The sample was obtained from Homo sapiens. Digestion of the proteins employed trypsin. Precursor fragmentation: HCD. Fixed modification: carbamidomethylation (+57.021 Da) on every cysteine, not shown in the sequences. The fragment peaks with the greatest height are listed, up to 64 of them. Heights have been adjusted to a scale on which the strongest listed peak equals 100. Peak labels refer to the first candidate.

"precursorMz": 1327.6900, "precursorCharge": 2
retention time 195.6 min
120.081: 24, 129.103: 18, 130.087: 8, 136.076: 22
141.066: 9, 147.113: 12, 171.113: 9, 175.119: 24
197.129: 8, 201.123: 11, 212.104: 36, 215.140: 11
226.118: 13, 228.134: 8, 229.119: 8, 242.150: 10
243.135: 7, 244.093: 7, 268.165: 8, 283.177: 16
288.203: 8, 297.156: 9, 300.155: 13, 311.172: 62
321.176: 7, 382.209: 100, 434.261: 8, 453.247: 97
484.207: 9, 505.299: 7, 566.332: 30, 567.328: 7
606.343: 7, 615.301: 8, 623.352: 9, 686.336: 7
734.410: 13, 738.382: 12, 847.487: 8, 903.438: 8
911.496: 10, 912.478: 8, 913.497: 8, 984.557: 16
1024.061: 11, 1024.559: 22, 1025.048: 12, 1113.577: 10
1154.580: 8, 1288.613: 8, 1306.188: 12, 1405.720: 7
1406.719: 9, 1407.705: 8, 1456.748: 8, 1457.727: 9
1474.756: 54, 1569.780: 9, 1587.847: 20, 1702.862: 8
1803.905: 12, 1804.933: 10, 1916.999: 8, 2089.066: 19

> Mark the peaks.
147.113 y1 +K | 321.176 y3 +SS | 434.261 y4 +L | 505.299 y5 +A | 606.343 y6 +T | 734.410 y7 +Q | 847.487 y8 +I | 984.557 y9 +H | 1113.577 y10 +E | 1474.756 y13 +PTY | 1587.847 y14 +L | 1702.862 y15 +D | 1803.905 y16 +T | 1916.999 y17 +L | 2089.066 y19 +GD | 141.066 b1 +[Carbamyl]-P | 212.104 b2 +A | 311.172 b3 +V | 382.209 b4 +A | 453.247 b5 +A | 566.332 b6 +L | 623.352 b7 +G | 738.382 b8 +D | 129.103 y1-H2O | 130.087 y1-NH3 | 1456.748 y13-H2O | 1457.727 y13-NH3 | 283.177 a3 | 171.113 AV internal | 197.129 LT-H2O internal | 201.123 LS internal | 215.140 LT internal | 229.119 DL internal | 242.150 IQ internal | 136.076 imm(Y)

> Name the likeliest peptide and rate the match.
[Carbamyl]-PAVAALGDLTDLPTYEHIQTALSSK [near certain, 99%]

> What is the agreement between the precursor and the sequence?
+2.1 ppm, based on a calculated m/z of 1327.6872.

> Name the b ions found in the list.
b1, b2, b3, b4, b5, b6, b7 and b8.